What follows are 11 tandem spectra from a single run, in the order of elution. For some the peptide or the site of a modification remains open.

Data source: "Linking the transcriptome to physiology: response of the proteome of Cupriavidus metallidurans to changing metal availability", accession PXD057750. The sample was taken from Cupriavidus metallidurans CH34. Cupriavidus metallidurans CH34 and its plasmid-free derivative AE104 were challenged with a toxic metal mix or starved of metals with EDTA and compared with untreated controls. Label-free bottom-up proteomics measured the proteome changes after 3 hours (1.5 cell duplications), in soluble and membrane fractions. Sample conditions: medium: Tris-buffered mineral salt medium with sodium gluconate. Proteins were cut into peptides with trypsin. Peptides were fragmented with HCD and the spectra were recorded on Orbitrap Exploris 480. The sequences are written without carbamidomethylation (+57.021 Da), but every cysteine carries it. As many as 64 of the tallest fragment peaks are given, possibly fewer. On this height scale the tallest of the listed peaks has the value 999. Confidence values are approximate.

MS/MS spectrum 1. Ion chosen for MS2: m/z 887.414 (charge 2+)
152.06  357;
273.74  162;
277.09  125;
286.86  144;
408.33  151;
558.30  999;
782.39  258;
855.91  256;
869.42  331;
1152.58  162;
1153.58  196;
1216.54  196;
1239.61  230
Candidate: LDGGQSSM[Oxidation]LSSHPGSAAR
Confidence in the match: tentative
Runners-up: none
Identified fragments:
152.06  357 = ?;
273.74  162 = ?;
277.09  125 = ?;
286.86  144 = ?;
408.33  151 = ?;
558.30  999 = y6+;
782.39  258 = y8+;
855.91  256 = ?;
869.42  331 = y9+;
1152.58  162 = y12-CH4SO+;
1153.58  196 = y12-CH4SO+ 13C;
1216.54  196 = b12+;
1239.61  230 = y13-CH4SO+

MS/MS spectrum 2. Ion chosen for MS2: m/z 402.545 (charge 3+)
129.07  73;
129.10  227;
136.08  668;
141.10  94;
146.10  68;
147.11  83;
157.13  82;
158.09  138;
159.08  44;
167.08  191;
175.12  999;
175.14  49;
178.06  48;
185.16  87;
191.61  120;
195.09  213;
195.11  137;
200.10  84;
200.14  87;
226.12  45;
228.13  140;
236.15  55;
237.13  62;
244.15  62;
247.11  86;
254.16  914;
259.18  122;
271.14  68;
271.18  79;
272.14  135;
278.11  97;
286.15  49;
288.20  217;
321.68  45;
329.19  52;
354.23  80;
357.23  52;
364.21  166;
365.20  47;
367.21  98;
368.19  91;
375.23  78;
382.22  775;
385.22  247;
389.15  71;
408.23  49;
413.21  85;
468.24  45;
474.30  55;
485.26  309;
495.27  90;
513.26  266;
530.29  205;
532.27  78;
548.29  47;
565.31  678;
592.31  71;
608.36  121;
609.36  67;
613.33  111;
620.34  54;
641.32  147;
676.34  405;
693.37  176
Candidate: RPQMQYNLR
Confidence in the match: confident
Runners-up: none
Elemental formula: C51H84N18O14S; Monoisotopic mass: 1204.6135 Da; Share of listed intensity explained: 67%; Backbone bonds with an ion: 6 of 8
Identified fragments:
129.07  73 = ?;
129.10  227 = ?;
136.08  668 = Y immonium;
141.10  94 = ?;
146.10  68 = ?;
147.11  83 = ?;
157.13  82 = ?;
158.09  138 = y1-NH3+;
159.08  44 = ?;
167.08  191 = ?;
175.12  999 = y1+;
175.14  49 = ?;
178.06  48 = ?;
185.16  87 = ?;
191.61  120 = b3++;
195.09  213 = ?;
195.11  137 = ?;
200.10  84 = ?;
200.14  87 = internal NL-CO;
226.12  45 = internal PQ;
228.13  140 = internal NL;
236.15  55 = b2-H2O+;
237.13  62 = b2-NH3+;
244.15  62 = ?;
247.11  86 = ?;
254.16  914 = b2+;
259.18  122 = ?;
271.14  68 = ?;
271.18  79 = y2-NH3+;
272.14  135 = ?;
278.11  97 = internal YN;
286.15  49 = ?;
288.20  217 = y2+;
321.68  45 = ?;
329.19  52 = ?;
354.23  80 = a3+;
357.23  52 = ?;
364.21  166 = b3-H2O+;
365.20  47 = ?;
367.21  98 = ?;
368.19  91 = ?;
375.23  78 = ?;
382.22  775 = b3+;
385.22  247 = y3-NH3+;
389.15  71 = ?;
408.23  49 = ?;
413.21  85 = ?;
468.24  45 = ?;
474.30  55 = ?;
485.26  309 = a4+;
495.27  90 = ?;
513.26  266 = b4+;
530.29  205 = ?;
532.27  78 = ?;
548.29  47 = y4-NH3+;
565.31  678 = y4+;
592.31  71 = ?;
608.36  121 = ?;
609.36  67 = ?;
613.33  111 = a5+;
620.34  54 = ?;
641.32  147 = b5+;
676.34  405 = y5-NH3+;
693.37  176 = y5+

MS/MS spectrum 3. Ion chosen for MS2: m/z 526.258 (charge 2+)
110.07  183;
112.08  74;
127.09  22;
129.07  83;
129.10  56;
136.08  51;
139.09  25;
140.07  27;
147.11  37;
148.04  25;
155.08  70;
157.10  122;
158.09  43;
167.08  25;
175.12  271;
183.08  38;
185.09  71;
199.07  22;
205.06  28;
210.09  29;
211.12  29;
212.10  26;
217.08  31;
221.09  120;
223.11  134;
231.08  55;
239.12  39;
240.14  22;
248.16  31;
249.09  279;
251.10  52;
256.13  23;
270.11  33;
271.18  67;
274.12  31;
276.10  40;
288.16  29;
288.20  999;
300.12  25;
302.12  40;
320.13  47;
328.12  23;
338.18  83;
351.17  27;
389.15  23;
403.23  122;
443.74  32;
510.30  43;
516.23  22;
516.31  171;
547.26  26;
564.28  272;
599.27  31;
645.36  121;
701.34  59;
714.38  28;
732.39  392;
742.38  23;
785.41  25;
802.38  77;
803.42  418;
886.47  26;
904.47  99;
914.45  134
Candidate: M[Oxidation]TASEIDIR
Confidence in the match: confident
Runners-up: none
Elemental formula: C42H74N12O17S; Monoisotopic mass: 1050.5016 Da; Share of listed intensity explained: 61%; Backbone bonds with an ion: 8 of 8
Identified fragments:
110.07  183 = ?;
112.08  74 = ?;
127.09  22 = ?;
129.07  83 = ?;
129.10  56 = ?;
136.08  51 = ?;
139.09  25 = ?;
140.07  27 = ?;
147.11  37 = ?;
148.04  25 = ?;
155.08  70 = ?;
157.10  122 = ?;
158.09  43 = y1-NH3+;
167.08  25 = ?;
175.12  271 = y1+;
183.08  38 = ?;
185.09  71 = b2-CH4SO+;
199.07  22 = internal SE-H2O;
205.06  28 = ?;
210.09  29 = ?;
211.12  29 = ?;
212.10  26 = ?;
217.08  31 = internal SE;
221.09  120 = a2+;
223.11  134 = ?;
231.08  55 = b2-H2O+;
239.12  39 = ?;
240.14  22 = ?;
248.16  31 = ?;
249.09  279 = b2+;
251.10  52 = ?;
256.13  23 = b3-CH4SO+;
270.11  33 = ?;
271.18  67 = y2-NH3+;
274.12  31 = ?;
276.10  40 = ?;
288.16  29 = ?;
288.20  999 = y2+;
300.12  25 = ?;
302.12  40 = b3-H2O+;
320.13  47 = b3+;
328.12  23 = ?;
338.18  83 = ?;
351.17  27 = ?;
389.15  23 = b4-H2O+;
403.23  122 = y3+;
443.74  32 = y8-H2O++;
510.30  43 = ?;
516.23  22 = ?;
516.31  171 = y4+;
547.26  26 = ?;
564.28  272 = ?;
599.27  31 = ?;
645.36  121 = y5+;
701.34  59 = ?;
714.38  28 = y6-H2O+;
732.39  392 = y6+;
742.38  23 = ?;
785.41  25 = ?;
802.38  77 = ?;
803.42  418 = y7+;
886.47  26 = y8-H2O+;
904.47  99 = y8+;
914.45  134 = ?

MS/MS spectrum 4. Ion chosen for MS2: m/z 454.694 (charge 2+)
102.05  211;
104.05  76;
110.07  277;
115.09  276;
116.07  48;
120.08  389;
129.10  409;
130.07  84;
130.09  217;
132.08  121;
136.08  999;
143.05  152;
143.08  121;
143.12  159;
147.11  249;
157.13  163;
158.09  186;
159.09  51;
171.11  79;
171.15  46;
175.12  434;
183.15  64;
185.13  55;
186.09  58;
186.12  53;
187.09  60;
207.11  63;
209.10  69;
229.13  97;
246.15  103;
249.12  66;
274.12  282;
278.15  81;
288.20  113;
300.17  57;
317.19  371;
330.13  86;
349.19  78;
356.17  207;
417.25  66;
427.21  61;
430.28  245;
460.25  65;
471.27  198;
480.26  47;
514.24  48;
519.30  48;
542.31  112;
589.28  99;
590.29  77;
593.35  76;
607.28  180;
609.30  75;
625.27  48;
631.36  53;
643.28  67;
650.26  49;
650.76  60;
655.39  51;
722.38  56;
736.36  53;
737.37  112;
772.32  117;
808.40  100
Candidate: DWEEAMK
Confidence in the match: fairly confident
Runners-up: none
Elemental formula: C39H57N9O14S; Monoisotopic mass: 907.3746 Da; Share of listed intensity explained: 21%; Backbone bonds with an ion: 4 of 6
Identified fragments:
102.05  211 = E immonium;
104.05  76 = M immonium;
110.07  277 = ?;
115.09  276 = ?;
116.07  48 = ?;
120.08  389 = ?;
129.10  409 = y1-H2O+;
130.07  84 = ?;
130.09  217 = y1-NH3+;
132.08  121 = ?;
136.08  999 = ?;
143.05  152 = ?;
143.08  121 = ?;
143.12  159 = ?;
147.11  249 = y1+;
157.13  163 = ?;
158.09  186 = ?;
159.09  51 = W immonium;
171.11  79 = ?;
171.15  46 = ?;
175.12  434 = ?;
183.15  64 = ?;
185.13  55 = ?;
186.09  58 = ?;
186.12  53 = ?;
187.09  60 = ?;
207.11  63 = ?;
209.10  69 = ?;
229.13  97 = ?;
246.15  103 = ?;
249.12  66 = ?;
274.12  282 = a2+;
278.15  81 = y2+;
288.20  113 = ?;
300.17  57 = ?;
317.19  371 = ?;
330.13  86 = ?;
349.19  78 = y3+;
356.17  207 = ?;
417.25  66 = ?;
427.21  61 = ?;
430.28  245 = ?;
460.25  65 = ?;
471.27  198 = ?;
480.26  47 = ?;
514.24  48 = ?;
519.30  48 = ?;
542.31  112 = ?;
589.28  99 = ?;
590.29  77 = ?;
593.35  76 = ?;
607.28  180 = y5+;
609.30  75 = ?;
625.27  48 = ?;
631.36  53 = ?;
643.28  67 = ?;
650.26  49 = ?;
650.76  60 = ?;
655.39  51 = ?;
722.38  56 = ?;
736.36  53 = ?;
737.37  112 = ?;
772.32  117 = ?;
808.40  100 = ?
Probable co-eluting peptide: AFHASEEYLAAR/3 at m/z 455.56, with y1+ 175.12, y2+ 246.15, y3+ 317.19, b3+ 356.17, b4+ 427.21, y4+ 430.28, b5+ 514.24, b6+ 643.28, y6+ 722.38, b7+ 772.32

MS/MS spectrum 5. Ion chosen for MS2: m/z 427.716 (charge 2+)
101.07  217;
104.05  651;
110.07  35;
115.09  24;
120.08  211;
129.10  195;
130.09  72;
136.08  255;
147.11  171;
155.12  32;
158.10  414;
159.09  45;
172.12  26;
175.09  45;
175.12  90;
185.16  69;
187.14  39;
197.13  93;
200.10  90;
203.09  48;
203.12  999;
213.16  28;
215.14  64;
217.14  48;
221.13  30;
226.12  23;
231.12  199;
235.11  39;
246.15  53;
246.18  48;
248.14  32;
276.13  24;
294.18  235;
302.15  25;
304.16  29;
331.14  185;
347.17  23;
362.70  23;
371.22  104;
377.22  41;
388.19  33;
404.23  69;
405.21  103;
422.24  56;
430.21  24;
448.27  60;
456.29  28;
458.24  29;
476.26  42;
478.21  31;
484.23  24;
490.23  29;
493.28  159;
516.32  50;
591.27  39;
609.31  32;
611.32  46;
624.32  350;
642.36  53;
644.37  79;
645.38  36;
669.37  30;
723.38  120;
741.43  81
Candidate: MVMAQFK
Confidence in the match: confident
Runners-up: none
Elemental formula: C38H63N9O9S2; Monoisotopic mass: 853.4190 Da; Share of listed intensity explained: 63%; Backbone bonds with an ion: 6 of 6
Identified fragments:
101.07  217 = Q immonium;
104.05  651 = M immonium;
110.07  35 = ?;
115.09  24 = ?;
120.08  211 = F immonium;
129.10  195 = y1-H2O+;
130.09  72 = y1-NH3+;
136.08  255 = ?;
147.11  171 = y1+;
155.12  32 = ?;
158.10  414 = ?;
159.09  45 = ?;
172.12  26 = ?;
175.09  45 = ?;
175.12  90 = ?;
185.16  69 = ?;
187.14  39 = ?;
197.13  93 = ?;
200.10  90 = internal AQ;
203.09  48 = ?;
203.12  999 = a2+;
213.16  28 = ?;
215.14  64 = ?;
217.14  48 = ?;
221.13  30 = ?;
226.12  23 = ?;
231.12  199 = b2+;
235.11  39 = ?;
246.15  53 = ?;
246.18  48 = ?;
248.14  32 = internal QF-CO;
276.13  24 = internal QF;
294.18  235 = y2+;
302.15  25 = internal VMA;
304.16  29 = ?;
331.14  185 = internal MAQ;
347.17  23 = internal AQF;
362.70  23 = ?;
371.22  104 = ?;
377.22  41 = ?;
388.19  33 = ?;
404.23  69 = y3-H2O+;
405.21  103 = y3-NH3+;
422.24  56 = y3+;
430.21  24 = internal VMAQ;
448.27  60 = ?;
456.29  28 = ?;
458.24  29 = ?;
476.26  42 = ?;
478.21  31 = internal MAQF;
484.23  24 = ?;
490.23  29 = ?;
493.28  159 = y4+;
516.32  50 = ?;
591.27  39 = ?;
609.31  32 = ?;
611.32  46 = ?;
624.32  350 = y5+;
642.36  53 = ?;
644.37  79 = ?;
645.38  36 = ?;
669.37  30 = ?;
723.38  120 = y6+;
741.43  81 = ?

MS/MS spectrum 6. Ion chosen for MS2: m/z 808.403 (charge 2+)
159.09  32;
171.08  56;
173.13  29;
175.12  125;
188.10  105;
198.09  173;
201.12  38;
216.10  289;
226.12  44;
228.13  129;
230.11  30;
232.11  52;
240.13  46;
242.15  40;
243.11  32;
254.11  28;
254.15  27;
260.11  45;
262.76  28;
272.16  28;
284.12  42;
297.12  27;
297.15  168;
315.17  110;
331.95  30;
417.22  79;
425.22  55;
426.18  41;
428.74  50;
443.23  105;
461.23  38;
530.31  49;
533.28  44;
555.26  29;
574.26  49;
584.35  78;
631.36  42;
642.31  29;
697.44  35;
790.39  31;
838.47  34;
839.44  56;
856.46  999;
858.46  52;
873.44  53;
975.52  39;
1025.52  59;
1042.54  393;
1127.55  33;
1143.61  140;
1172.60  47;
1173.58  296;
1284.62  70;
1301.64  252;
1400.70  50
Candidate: NTVQMWPQTLGGQR
Confidence in the match: confident
Runners-up: none
Elemental formula: C69H110N22O21S; Monoisotopic mass: 1614.7937 Da; Share of listed intensity explained: 80%; Backbone bonds with an ion: 9 of 13
Identified fragments:
159.09  32 = W immonium;
171.08  56 = ?;
173.13  29 = internal TV-CO;
175.12  125 = y1+;
188.10  105 = a2+;
198.09  173 = b2-H2O+;
201.12  38 = internal TV;
216.10  289 = b2+;
226.12  44 = internal PQ;
228.13  129 = internal VQ;
230.11  30 = internal QT;
232.11  52 = internal QM-CO;
240.13  46 = ?;
242.15  40 = ?;
243.11  32 = internal GGQ;
254.11  28 = ?;
254.15  27 = ?;
260.11  45 = internal QM;
262.76  28 = ?;
272.16  28 = internal TLG;
284.12  42 = ?;
297.12  27 = ?;
297.15  168 = b3-H2O+;
315.17  110 = b3+;
331.95  30 = ?;
417.22  79 = y4+;
425.22  55 = b4-H2O+;
426.18  41 = ?;
428.74  50 = y8++;
443.23  105 = b4+;
461.23  38 = ?;
530.31  49 = y5+;
533.28  44 = ?;
555.26  29 = ?;
574.26  49 = b5+;
584.35  78 = ?;
631.36  42 = y6+;
642.31  29 = y11-H2O++;
697.44  35 = ?;
790.39  31 = ?;
838.47  34 = ?;
839.44  56 = y8-NH3+;
856.46  999 = y8+;
858.46  52 = ?;
873.44  53 = ?;
975.52  39 = ?;
1025.52  59 = y9-NH3+;
1042.54  393 = y9+;
1127.55  33 = ?;
1143.61  140 = ?;
1172.60  47 = ?;
1173.58  296 = y10+;
1284.62  70 = y11-NH3+;
1301.64  252 = y11+;
1400.70  50 = y12+

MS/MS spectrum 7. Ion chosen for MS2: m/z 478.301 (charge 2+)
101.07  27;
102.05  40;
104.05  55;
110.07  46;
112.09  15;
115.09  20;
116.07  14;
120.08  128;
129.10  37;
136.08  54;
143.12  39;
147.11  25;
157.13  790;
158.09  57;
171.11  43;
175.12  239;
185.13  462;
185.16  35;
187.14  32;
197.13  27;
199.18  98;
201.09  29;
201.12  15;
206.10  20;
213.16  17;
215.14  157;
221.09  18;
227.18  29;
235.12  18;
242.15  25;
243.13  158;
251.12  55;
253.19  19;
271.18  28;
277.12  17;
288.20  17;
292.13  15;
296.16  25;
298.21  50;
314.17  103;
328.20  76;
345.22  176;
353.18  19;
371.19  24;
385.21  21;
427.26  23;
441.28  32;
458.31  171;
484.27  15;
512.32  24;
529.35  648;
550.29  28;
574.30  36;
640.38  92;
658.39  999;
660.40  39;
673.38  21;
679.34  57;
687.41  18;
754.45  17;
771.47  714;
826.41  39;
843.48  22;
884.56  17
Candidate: ALIEALGLR
Confidence in the match: confident
Runners-up: none
Elemental formula: C43H78N12O12; Monoisotopic mass: 954.5862 Da; Share of listed intensity explained: 84%; Backbone bonds with an ion: 8 of 8
Identified fragments:
101.07  27 = ?;
102.05  40 = E immonium;
104.05  55 = ?;
110.07  46 = ?;
112.09  15 = R-NH3 immonium;
115.09  20 = ?;
116.07  14 = ?;
120.08  128 = ?;
129.10  37 = ?;
136.08  54 = ?;
143.12  39 = internal LG-CO;
147.11  25 = ?;
157.13  790 = a2+;
158.09  57 = y1-NH3+;
171.11  43 = internal LG;
175.12  239 = y1+;
185.13  462 = b2+;
185.16  35 = ?;
187.14  32 = ?;
197.13  27 = ?;
199.18  98 = internal LI-CO;
201.09  29 = internal EA;
201.12  15 = ?;
206.10  20 = ?;
213.16  17 = ?;
215.14  157 = internal IE-CO;
221.09  18 = ?;
227.18  29 = internal LI;
235.12  18 = ?;
242.15  25 = internal ALG;
243.13  158 = internal IE;
251.12  55 = ?;
253.19  19 = ?;
271.18  28 = y2-NH3+;
277.12  17 = ?;
288.20  17 = y2+;
292.13  15 = ?;
296.16  25 = internal IEA-H2O;
298.21  50 = b3+;
314.17  103 = internal IEA;
328.20  76 = y3-NH3+;
345.22  176 = y3+;
353.18  19 = ?;
371.19  24 = internal EALG;
385.21  21 = ?;
427.26  23 = b4+;
441.28  32 = y4-NH3+;
458.31  171 = y4+;
484.27  15 = ?;
512.32  24 = y5-NH3+;
529.35  648 = y5+;
550.29  28 = ?;
574.30  36 = ?;
640.38  92 = y6-H2O+;
658.39  999 = y6+;
660.40  39 = ?;
673.38  21 = ?;
679.34  57 = ?;
687.41  18 = ?;
754.45  17 = y7-NH3+;
771.47  714 = y7+;
826.41  39 = ?;
843.48  22 = ?;
884.56  17 = y8+

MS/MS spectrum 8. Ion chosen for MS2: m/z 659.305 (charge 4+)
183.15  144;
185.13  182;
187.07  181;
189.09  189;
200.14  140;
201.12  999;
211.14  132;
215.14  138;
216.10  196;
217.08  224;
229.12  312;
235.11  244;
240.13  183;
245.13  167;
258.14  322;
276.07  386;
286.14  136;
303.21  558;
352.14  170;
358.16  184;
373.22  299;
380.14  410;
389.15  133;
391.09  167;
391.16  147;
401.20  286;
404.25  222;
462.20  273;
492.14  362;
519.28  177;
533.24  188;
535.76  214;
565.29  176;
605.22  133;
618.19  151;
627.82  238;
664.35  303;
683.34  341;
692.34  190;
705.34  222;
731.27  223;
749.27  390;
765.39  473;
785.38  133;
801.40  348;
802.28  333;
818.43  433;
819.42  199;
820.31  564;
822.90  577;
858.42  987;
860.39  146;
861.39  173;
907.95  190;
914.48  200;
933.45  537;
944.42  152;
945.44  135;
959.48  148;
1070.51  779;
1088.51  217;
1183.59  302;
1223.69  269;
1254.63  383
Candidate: TDCDLSGAVADFQALHDLGEDKEK
Confidence in the match: confident
Runners-up: none
Elemental formula: C110H172N30O43S; Monoisotopic mass: 2633.1915 Da; Share of listed intensity explained: 68%; Backbone bonds with an ion: 16 of 23
Identified fragments:
183.15  144 = ?;
185.13  182 = internal AL;
187.07  181 = internal AD;
189.09  189 = a2+;
200.14  140 = ?;
201.12  999 = internal LS;
211.14  132 = ?;
215.14  138 = ?;
216.10  196 = internal SGA;
217.08  224 = b2+;
229.12  312 = internal DL;
235.11  244 = ?;
240.13  183 = ?;
245.13  167 = ?;
258.14  322 = y2-H2O+;
276.07  386 = internal DC;
286.14  136 = internal VAD;
303.21  558 = ?;
352.14  170 = ?;
358.16  184 = ?;
373.22  299 = ?;
380.14  410 = ?;
389.15  133 = internal CDL;
391.09  167 = internal DCD;
391.16  147 = internal DFQ;
401.20  286 = y7-NH3++;
404.25  222 = y3+;
462.20  273 = internal ADFQ;
492.14  362 = b4+;
519.28  177 = y4+;
533.24  188 = ?;
535.76  214 = y9++;
565.29  176 = ?;
605.22  133 = b5+;
618.19  151 = ?;
627.82  238 = y11++;
664.35  303 = ?;
683.34  341 = y12-NH3++;
692.34  190 = ?;
705.34  222 = y6+;
731.27  223 = b7-H2O+;
749.27  390 = b7+;
765.39  473 = y13++;
785.38  133 = ?;
801.40  348 = y7-NH3+;
802.28  333 = ?;
818.43  433 = y7+;
819.42  199 = ?;
820.31  564 = b8+;
822.90  577 = y14++;
858.42  987 = y15++;
860.39  146 = ?;
861.39  173 = ?;
907.95  190 = y16++;
914.48  200 = ?;
933.45  537 = y8+;
944.42  152 = ?;
945.44  135 = ?;
959.48  148 = ?;
1070.51  779 = y9+;
1088.51  217 = ?;
1183.59  302 = y10+;
1223.69  269 = ?;
1254.63  383 = y11+

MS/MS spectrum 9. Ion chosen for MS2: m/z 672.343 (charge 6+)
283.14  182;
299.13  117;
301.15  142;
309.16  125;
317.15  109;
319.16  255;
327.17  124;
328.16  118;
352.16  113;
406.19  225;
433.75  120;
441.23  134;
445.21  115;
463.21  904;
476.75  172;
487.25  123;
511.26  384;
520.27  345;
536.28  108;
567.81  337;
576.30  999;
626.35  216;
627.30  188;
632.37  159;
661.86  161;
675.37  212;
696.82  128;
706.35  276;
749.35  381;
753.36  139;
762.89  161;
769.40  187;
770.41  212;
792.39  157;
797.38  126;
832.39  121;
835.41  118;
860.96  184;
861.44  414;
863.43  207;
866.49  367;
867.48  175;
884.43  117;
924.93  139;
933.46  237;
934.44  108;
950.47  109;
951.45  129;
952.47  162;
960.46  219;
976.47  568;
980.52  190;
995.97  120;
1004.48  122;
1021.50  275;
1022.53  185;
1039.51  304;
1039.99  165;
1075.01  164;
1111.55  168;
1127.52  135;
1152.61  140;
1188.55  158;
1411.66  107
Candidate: VHRPEYVASLVAMSPATGYHPIDPDTLMNPHTLTAAR
Confidence in the match: fairly confident
Runners-up: none
Elemental formula: C178H278N50O53S2; Monoisotopic mass: 4028.0037 Da; Share of listed intensity explained: 26%; Backbone bonds with an ion: 11 of 36
Identified fragments:
283.14  182 = ?;
299.13  117 = ?;
301.15  142 = ?;
309.16  125 = ?;
317.15  109 = ?;
319.16  255 = ?;
327.17  124 = internal PATG;
328.16  118 = ?;
352.16  113 = ?;
406.19  225 = ?;
433.75  120 = y8++;
441.23  134 = b7++;
445.21  115 = ?;
463.21  904 = ?;
476.75  172 = b8++;
487.25  123 = ?;
511.26  384 = b9-H2O++;
520.27  345 = b9++;
536.28  108 = ?;
567.81  337 = b10-H2O++;
576.30  999 = ?;
626.35  216 = b11++;
627.30  188 = ?;
632.37  159 = y6+;
661.86  161 = b12++;
675.37  212 = ?;
696.82  128 = ?;
706.35  276 = ?;
749.35  381 = ?;
753.36  139 = ?;
762.89  161 = ?;
769.40  187 = y14++;
770.41  212 = ?;
792.39  157 = ?;
797.38  126 = ?;
832.39  121 = ?;
835.41  118 = ?;
860.96  184 = ?;
861.44  414 = ?;
863.43  207 = ?;
866.49  367 = y8+;
867.48  175 = ?;
884.43  117 = ?;
924.93  139 = ?;
933.46  237 = ?;
934.44  108 = ?;
950.47  109 = ?;
951.45  129 = ?;
952.47  162 = ?;
960.46  219 = ?;
976.47  568 = ?;
980.52  190 = y9+;
995.97  120 = ?;
1004.48  122 = ?;
1021.50  275 = b9-H2O+;
1022.53  185 = ?;
1039.51  304 = ?;
1039.99  165 = ?;
1075.01  164 = ?;
1111.55  168 = y10+;
1127.52  135 = ?;
1152.61  140 = b10+;
1188.55  158 = ?;
1411.66  107 = ?

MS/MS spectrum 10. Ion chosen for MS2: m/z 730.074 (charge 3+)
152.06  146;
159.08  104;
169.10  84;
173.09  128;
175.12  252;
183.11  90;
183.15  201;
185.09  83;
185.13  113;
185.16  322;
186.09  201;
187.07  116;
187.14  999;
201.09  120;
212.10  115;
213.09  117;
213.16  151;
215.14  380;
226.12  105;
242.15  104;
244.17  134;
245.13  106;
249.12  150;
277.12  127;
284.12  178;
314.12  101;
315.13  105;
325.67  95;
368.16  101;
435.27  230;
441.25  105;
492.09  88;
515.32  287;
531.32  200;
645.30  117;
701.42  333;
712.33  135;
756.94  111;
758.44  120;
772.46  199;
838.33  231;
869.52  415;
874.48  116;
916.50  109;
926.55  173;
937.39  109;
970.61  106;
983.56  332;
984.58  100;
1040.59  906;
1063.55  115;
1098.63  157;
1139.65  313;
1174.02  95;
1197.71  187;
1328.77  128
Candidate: TLFEGQALMVQVIKDPIGTK
Confidence in the match: fairly confident
Runners-up: none
Elemental formula: C99H166N24O29S; Monoisotopic mass: 2187.1973 Da; Share of listed intensity explained: 24%; Backbone bonds with an ion: 8 of 19
Identified fragments:
152.06  146 = ?;
159.08  104 = ?;
169.10  84 = ?;
173.09  128 = ?;
175.12  252 = ?;
183.11  90 = ?;
183.15  201 = ?;
185.09  83 = ?;
185.13  113 = ?;
185.16  322 = ?;
186.09  201 = ?;
187.07  116 = ?;
187.14  999 = a2+;
201.09  120 = ?;
212.10  115 = ?;
213.09  117 = ?;
213.16  151 = ?;
215.14  380 = b2+;
226.12  105 = ?;
242.15  104 = ?;
244.17  134 = ?;
245.13  106 = ?;
249.12  150 = ?;
277.12  127 = ?;
284.12  178 = ?;
314.12  101 = ?;
315.13  105 = internal EGQ;
325.67  95 = ?;
368.16  101 = ?;
435.27  230 = ?;
441.25  105 = ?;
492.09  88 = ?;
515.32  287 = y5+;
531.32  200 = ?;
645.30  117 = ?;
701.42  333 = ?;
712.33  135 = ?;
756.94  111 = y14++;
758.44  120 = y7+;
772.46  199 = ?;
838.33  231 = ?;
869.52  415 = ?;
874.48  116 = ?;
916.50  109 = ?;
926.55  173 = ?;
937.39  109 = ?;
970.61  106 = y9+;
983.56  332 = ?;
984.58  100 = ?;
1040.59  906 = ?;
1063.55  115 = ?;
1098.63  157 = y10+;
1139.65  313 = ?;
1174.02  95 = ?;
1197.71  187 = y11+;
1328.77  128 = y12+
Probable co-eluting peptide: EAMEYDVVIVGGGPAGLATAIR/3 at m/z 730.38, with y1+ 175.12, b2+ 201.09, y5+ 531.32, y7+ 701.42, b7+ 838.33, y9+ 869.52, y10+ 926.55, y11+ 983.56, y12+ 1040.59, y13+ 1139.65

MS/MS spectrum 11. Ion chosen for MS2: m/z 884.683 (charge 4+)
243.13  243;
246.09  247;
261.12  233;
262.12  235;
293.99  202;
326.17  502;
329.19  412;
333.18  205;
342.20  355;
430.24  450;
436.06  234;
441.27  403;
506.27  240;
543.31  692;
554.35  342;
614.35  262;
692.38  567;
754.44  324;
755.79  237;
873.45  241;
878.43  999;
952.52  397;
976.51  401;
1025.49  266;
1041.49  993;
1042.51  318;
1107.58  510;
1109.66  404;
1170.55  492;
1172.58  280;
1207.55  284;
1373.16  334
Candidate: LIVDLIYEGGIANMNYSISNNAEYGEYVTGPR
Confidence in the match: fairly confident
Runners-up: none
Elemental formula: C157H239N39O52S; Monoisotopic mass: 3534.6977 Da; Share of listed intensity explained: 38%; Backbone bonds with an ion: 8 of 31
Identified fragments:
243.13  243 = ?;
246.09  247 = ?;
261.12  233 = ?;
262.12  235 = ?;
293.99  202 = ?;
326.17  502 = ?;
329.19  412 = y3+;
333.18  205 = ?;
342.20  355 = ?;
430.24  450 = y4+;
436.06  234 = ?;
441.27  403 = b4+;
506.27  240 = ?;
543.31  692 = ?;
554.35  342 = b5+;
614.35  262 = ?;
692.38  567 = y6+;
754.44  324 = ?;
755.79  237 = ?;
873.45  241 = ?;
878.43  999 = y8+;
952.52  397 = ?;
976.51  401 = ?;
1025.49  266 = ?;
1041.49  993 = y9+;
1042.51  318 = ?;
1107.58  510 = ?;
1109.66  404 = ?;
1170.55  492 = y10+;
1172.58  280 = ?;
1207.55  284 = ?;
1373.16  334 = ?